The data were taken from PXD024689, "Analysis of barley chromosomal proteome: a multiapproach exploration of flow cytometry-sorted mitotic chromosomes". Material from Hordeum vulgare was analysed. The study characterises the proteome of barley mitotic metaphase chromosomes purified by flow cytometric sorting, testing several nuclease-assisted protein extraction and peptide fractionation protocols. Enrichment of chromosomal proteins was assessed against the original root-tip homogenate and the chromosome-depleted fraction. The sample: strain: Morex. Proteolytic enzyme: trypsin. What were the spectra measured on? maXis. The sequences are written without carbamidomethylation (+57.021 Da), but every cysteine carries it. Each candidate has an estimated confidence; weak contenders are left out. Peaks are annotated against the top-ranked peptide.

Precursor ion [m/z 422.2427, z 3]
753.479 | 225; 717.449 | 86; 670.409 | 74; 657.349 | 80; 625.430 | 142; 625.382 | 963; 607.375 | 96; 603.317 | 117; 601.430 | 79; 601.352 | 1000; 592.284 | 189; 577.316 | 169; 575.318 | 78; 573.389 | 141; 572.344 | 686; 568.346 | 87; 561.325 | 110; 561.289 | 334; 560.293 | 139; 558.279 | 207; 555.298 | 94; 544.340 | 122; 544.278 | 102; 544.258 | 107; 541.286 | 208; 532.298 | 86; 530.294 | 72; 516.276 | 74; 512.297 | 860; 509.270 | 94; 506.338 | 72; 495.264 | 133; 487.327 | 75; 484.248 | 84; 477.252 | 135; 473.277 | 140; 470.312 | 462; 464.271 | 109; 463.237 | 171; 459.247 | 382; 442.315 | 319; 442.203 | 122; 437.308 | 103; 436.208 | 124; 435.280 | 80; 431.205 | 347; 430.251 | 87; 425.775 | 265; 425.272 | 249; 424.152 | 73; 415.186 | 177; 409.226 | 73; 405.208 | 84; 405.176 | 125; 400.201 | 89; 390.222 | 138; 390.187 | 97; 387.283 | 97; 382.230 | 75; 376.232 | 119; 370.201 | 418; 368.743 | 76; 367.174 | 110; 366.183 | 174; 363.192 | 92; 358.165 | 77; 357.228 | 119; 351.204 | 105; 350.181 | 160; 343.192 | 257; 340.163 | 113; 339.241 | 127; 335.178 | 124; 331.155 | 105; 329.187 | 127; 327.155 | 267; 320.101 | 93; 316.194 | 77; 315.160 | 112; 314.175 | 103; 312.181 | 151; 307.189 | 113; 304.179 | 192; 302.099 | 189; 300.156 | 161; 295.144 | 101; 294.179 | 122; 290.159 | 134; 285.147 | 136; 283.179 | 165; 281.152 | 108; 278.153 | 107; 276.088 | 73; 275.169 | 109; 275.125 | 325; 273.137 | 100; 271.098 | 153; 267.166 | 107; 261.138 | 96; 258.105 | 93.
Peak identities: [(312.18, "y2 +HR"), (512.30, "y4 +SL"), (625.38, "y5 +L"), (753.48, "y6 +K"), (425.78, "y7++ +P"), (300.16, "b3 +LAD"), (415.19, "b4 +D"), (607.38, "y5-H2O")]
Sequence: LADDPKLSLHR (confidence 99%)
Mods: none
Theoretical neutral mass: 1263.6935 Da
Bond coverage: 6 of 10
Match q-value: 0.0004
Stretches of unproven order: L1-D3, S8-L9, H10-R11